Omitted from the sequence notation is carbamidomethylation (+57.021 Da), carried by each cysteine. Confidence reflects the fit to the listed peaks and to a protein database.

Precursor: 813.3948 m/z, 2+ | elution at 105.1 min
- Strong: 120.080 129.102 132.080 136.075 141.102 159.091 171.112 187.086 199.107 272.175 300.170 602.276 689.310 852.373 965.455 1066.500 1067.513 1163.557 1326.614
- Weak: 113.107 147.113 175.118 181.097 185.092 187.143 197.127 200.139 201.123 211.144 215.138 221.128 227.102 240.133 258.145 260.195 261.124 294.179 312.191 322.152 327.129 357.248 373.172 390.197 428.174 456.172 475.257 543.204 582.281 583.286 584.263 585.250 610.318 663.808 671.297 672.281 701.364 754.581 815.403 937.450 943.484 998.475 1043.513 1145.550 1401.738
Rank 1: IWYPTLYSPDNEK
Certainty: confident
Next best: none
PTMs: none
Calculated mass: 1624.7773 Da
Matched intensity: 74%
Bond coverage: 9 of 12
From protein: Glutathione S-transferase 3, mitochondrial (MEDL_67844, A0A8S3VN21)
Position in protein: 41-53
Labelled peaks: 129.102 is y1-H2O | 136.075 is immonium Y | 147.113 is y1 | 159.091 is immonium W | 171.112 is PT-CO internal | 181.097 is PT-H2O internal | 185.092 is SP internal | 187.143 is TL-CO internal | 197.127 is TL-H2O internal | 199.107 is PT internal | 215.138 is TL internal | 258.145 is y2-H2O | 261.124 is YP internal | 272.175 is a2 | 294.179 is PTL-H2O internal | 300.170 is b2 | 312.191 is PTL internal | 327.129 is PDN internal | 373.172 is y3-NH3 | 390.197 is y3 | 456.172 is PDNE internal | 475.257 is YPTL internal | 582.281 is y10^2 | 584.263 is y5-H2O | 585.250 is y5-NH3 | 602.276 is y5 | 663.808 is y11^2 | 671.297 is y6-H2O | 672.281 is y6-NH3 | 689.310 is y6 | 852.373 is y7 | 965.455 is y8 | 1066.500 is y9 | 1067.513 is y9+i | 1145.550 is y10-H2O | 1163.557 is y10 | 1326.614 is y11

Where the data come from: The biological source of the sample is Mytilus edulis. Experimental condition: material: digestive gland mitochondria; extract: phosphoprotein enrichment; treatment: normoxic control. The digestion used trypsin. Note that the instrument was Q Exactive.